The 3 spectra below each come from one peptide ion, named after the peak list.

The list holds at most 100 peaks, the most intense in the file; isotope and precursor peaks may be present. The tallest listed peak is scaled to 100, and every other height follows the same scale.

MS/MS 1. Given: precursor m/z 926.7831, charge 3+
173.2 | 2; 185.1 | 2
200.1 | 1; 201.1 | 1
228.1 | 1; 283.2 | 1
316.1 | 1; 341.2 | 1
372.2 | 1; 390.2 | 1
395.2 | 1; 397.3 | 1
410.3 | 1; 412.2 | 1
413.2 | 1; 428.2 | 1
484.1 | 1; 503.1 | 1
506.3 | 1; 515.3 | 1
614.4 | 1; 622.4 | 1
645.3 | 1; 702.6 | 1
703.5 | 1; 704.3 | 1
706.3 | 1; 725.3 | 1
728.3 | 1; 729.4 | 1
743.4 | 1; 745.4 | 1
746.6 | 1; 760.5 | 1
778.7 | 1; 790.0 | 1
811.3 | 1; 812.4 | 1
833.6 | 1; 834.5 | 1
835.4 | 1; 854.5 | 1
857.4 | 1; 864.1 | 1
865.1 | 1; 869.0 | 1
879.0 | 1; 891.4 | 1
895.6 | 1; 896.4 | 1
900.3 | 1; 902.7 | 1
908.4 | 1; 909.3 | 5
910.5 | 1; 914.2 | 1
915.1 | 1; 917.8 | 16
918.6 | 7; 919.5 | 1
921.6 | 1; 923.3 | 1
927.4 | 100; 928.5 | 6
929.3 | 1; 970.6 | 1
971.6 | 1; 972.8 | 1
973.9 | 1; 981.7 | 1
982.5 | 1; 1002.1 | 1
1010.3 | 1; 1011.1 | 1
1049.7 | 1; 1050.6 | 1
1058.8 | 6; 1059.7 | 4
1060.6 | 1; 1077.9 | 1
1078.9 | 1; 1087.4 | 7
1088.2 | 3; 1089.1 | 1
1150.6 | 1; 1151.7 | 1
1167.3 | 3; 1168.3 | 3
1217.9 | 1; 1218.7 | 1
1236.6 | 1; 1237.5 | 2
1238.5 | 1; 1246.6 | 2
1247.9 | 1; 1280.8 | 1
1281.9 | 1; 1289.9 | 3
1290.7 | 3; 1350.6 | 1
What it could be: {"TVSGTC(cam)GPGQPASSSGGPGR(+10)PISGSVSSAR(+10)": "99%"}
Peaks accounted for:
185.1 → y1
970.6 → y10
790.0 → y17^2+
869.0 → y19^2+
917.8 → y20^2+
1058.8 → y23^2+
1087.4 → y24^2+
1167.3 → y25^2+
1289.9 → y28^2+
201.1 → b2
909.3 → y20-NH3^2+
645.3 → b7-H2O
173.2 → a2
971.6 → y10 isotope

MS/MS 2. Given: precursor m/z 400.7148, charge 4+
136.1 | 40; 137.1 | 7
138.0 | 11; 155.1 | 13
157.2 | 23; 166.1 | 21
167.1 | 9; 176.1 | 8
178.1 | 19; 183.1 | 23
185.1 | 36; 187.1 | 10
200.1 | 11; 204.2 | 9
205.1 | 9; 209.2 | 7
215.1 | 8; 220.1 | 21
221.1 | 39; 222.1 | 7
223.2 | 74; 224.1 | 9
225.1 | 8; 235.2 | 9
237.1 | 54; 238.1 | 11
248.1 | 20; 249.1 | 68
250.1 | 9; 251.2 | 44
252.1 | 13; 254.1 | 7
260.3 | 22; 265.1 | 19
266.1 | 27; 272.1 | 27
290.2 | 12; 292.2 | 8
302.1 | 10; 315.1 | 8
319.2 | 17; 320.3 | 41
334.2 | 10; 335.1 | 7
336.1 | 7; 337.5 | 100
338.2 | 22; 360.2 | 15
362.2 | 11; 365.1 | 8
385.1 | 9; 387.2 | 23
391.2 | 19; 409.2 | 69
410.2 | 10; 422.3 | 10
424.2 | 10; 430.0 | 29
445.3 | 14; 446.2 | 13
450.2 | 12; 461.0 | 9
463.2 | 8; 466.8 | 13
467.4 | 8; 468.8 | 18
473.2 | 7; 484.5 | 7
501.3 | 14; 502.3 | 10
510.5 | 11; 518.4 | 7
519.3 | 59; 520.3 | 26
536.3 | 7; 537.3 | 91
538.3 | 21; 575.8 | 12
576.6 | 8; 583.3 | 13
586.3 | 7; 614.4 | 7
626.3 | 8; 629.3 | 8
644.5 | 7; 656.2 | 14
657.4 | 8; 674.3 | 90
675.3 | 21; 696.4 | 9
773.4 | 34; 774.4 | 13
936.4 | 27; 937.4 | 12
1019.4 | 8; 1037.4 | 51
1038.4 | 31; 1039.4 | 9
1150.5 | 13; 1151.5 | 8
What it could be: {"LAQHITYVHQHSR(+10)": "99%"}
Peaks accounted for:
272.1 → y2
409.2 → y3
537.3 → y4
674.3 → y5
773.4 → y6
387.2 → y6^2+
936.4 → y7
468.8 → y7^2+
1037.4 → y8
519.3 → y8^2+
1150.5 → y9
575.8 → y9^2+
644.5 → y10^2+
450.2 → b4
254.1 → y2-H2O
391.2 → y3-H2O
422.3 → a4
157.2 → a2 or b3^2+
185.1 → y1 or b2
136.1 → immonium Y
410.2 → y3 isotope
538.3 → y4 isotope
675.3 → y5 isotope
774.4 → y6 isotope
937.4 → y7 isotope
1038.4 → y8 isotope
1151.5 → y9 isotope

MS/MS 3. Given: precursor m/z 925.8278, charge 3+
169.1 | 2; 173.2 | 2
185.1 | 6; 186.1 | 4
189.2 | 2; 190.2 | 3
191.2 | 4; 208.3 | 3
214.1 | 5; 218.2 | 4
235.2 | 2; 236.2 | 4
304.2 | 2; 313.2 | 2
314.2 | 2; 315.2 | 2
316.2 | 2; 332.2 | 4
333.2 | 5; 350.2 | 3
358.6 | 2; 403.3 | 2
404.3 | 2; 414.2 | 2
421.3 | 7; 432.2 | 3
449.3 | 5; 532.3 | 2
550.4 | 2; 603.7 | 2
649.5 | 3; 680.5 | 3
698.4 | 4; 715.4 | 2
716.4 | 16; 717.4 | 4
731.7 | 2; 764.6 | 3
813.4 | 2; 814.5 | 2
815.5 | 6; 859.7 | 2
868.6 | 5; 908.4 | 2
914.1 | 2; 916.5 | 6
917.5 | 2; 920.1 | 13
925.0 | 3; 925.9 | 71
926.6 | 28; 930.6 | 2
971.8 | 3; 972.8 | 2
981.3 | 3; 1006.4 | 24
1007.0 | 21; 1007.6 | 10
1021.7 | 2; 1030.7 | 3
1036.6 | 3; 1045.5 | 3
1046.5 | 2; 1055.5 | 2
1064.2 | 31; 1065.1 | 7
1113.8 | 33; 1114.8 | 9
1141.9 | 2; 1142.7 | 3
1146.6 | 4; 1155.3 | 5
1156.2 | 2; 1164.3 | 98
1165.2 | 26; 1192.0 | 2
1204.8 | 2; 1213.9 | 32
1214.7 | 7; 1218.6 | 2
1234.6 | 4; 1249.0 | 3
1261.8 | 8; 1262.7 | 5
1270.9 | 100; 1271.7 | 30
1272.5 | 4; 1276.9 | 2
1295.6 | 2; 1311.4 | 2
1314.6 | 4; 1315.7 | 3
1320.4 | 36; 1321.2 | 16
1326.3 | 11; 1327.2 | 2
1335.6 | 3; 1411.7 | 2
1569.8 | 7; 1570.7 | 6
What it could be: {"K(+8)VNVTVDYIR(+10)PASPATETVPAFSER(+10)": "99%"}
Peaks accounted for:
185.1 → y1
716.4 → y6
916.5 → y8
1045.5 → y9
1146.6 → y10
1314.6 → y12
1569.8 → y15
868.6 → y16^2+
1006.4 → y18^2+
1064.2 → y19^2+
1113.8 → y20^2+
1164.3 → y21^2+
1213.9 → y22^2+
1270.9 → y23^2+
1320.4 → y24^2+
236.2 → b2
350.2 → b3
449.3 → b4
550.4 → b5
649.5 → b6
764.6 → b7
930.6 → b17^2+
981.3 → b18^2+
1030.7 → b19^2+
698.4 → y6-H2O
218.2 → b2-H2O
332.2 → b3-H2O
333.2 → b3-NH3
208.3 → a2
920.1 → precursor-H2O^3+
717.4 → y6 isotope
917.5 → y8 isotope
1046.5 → y9 isotope
1315.7 → y12 isotope
1570.7 → y15 isotope

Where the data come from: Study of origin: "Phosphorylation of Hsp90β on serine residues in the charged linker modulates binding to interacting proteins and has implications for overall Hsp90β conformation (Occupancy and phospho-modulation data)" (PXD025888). Sample species: Homo sapiens. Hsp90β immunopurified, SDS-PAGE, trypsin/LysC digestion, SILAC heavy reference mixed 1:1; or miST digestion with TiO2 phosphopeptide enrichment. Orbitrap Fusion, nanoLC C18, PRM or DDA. The spectra were recorded on Orbitrap Fusion. Low-resolution MS/MS; allow 0.5 m/z on fragment masses.